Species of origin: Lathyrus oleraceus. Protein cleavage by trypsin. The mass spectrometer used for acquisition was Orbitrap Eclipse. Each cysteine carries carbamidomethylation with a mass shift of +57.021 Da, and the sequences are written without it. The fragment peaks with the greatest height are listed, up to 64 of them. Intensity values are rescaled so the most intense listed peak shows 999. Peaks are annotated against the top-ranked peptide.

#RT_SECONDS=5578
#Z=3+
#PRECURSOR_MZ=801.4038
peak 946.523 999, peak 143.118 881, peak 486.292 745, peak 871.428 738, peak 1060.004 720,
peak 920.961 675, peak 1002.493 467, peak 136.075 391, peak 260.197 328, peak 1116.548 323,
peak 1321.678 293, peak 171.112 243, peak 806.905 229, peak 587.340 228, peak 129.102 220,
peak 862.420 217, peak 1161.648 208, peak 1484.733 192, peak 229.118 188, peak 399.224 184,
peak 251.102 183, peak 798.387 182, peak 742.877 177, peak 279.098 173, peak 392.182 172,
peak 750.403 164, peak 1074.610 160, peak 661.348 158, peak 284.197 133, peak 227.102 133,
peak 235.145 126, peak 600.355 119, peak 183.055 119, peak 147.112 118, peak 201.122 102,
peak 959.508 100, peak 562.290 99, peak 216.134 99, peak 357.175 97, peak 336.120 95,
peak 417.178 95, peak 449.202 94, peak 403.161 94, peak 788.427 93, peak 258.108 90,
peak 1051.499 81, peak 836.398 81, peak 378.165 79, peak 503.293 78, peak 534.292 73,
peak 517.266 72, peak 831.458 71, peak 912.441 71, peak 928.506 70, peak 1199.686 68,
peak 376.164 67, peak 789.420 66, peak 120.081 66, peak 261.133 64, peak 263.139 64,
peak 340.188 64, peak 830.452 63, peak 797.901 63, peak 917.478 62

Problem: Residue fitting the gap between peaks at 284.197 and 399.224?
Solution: The residue mass of aspartate (D) is 115.027, which matches the gap of 115.027.

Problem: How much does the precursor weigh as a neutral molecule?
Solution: 2401.190 Da = 3 × (m/z − 1.00728).

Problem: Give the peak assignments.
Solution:
ion	m/z
y1	147.112
y2	260.197
y4	486.292
y5	587.340
y6	750.403
y8	946.523
y9	1074.610
y10	1161.648
y11	1321.678
y12	1484.733
y12^2	742.877
y13^2	806.905
y14^2	871.428
y15^2	920.961
y16^2	1002.493
y17^2	1060.004
y18^2	1116.548
b2	171.112
b3	284.197
b4	399.224
b5	562.290
y1-H2O	129.102
y7-H2O	831.458
y8-H2O	928.506
y13-H2O^2	797.901
y13-NH3^2	798.387
y14-H2O^2	862.420
y15-NH3^2	912.441
y17-NH3^2	1051.499
a2	143.118
a5	534.292
LD-CO internal	201.122
SK internal	216.134
PE internal	227.102
LD internal	229.118
YV-CO internal	235.145
DY-CO internal	251.102
EQ internal	258.108
YV internal	263.139
DY internal	279.098
PEL internal	340.188
VEQ internal	357.175
CSK internal	376.164
DYV internal	378.165
LDY internal	392.182
Imm-Y	136.075

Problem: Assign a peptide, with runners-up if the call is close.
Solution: GLLDYVEQYCSKPVYTPELK [very high, 99%]

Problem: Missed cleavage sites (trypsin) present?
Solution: No missed sites.

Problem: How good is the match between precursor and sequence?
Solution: Taking 801.4031 as the calculated m/z, the error equals +0.8 ppm.